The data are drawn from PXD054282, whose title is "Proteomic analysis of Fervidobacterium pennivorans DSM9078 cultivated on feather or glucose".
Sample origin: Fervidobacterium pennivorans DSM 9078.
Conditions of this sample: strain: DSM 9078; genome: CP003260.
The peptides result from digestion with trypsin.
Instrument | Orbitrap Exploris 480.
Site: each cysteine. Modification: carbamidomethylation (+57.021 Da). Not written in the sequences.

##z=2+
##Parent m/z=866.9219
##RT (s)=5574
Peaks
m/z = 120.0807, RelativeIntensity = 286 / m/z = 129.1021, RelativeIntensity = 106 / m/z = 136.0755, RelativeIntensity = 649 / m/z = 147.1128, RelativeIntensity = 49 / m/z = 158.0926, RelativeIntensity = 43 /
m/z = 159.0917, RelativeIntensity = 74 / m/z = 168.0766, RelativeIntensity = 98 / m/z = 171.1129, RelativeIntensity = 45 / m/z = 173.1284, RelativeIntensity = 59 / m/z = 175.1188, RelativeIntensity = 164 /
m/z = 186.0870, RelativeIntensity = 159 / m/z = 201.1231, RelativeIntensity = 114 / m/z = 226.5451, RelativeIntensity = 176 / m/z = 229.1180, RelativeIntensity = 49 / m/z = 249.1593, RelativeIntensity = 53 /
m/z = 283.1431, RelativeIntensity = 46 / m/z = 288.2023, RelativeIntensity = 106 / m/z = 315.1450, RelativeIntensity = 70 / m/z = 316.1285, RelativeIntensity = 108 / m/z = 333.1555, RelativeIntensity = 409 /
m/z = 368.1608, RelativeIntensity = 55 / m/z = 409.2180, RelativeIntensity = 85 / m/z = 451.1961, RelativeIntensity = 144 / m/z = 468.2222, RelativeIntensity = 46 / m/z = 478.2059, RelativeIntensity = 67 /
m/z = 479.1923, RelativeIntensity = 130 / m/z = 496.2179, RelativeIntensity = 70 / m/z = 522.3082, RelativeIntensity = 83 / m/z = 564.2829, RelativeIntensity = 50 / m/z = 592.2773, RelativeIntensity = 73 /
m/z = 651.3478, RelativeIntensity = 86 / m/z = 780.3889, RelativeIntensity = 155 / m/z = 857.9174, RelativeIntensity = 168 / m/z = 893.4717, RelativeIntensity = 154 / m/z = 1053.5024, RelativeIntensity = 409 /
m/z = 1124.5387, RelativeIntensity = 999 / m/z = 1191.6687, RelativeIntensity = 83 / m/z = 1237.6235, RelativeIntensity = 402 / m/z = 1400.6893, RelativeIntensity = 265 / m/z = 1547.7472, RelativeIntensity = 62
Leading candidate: QGFYIACIEEIAYR (prob. 75%); alternatively QGFYIACLEEIAYR (prob. 25%)
Measured neutral mass: 1731.829 Da
Marked peaks (top candidate):
120.0807: F immonium
136.0755: Y immonium
158.0926: a2
168.0766: b2-H2O
175.1188: y1
186.0870: b2
315.1450: b3-H2O
316.1285: b3-NH3
333.1555: b3
368.1608: int GFY
409.2180: y3
468.2222: a4
478.2059: b4-H2O
479.1923: b4-NH3
496.2179: b4
522.3082: y4
592.2773: b5-NH3
651.3478: y5
780.3889: y6
857.9174: precursor-H2O^2
893.4717: y7
1053.5024: y8
1124.5387: y9
1237.6235: y10
1400.6893: y11
1547.7472: y12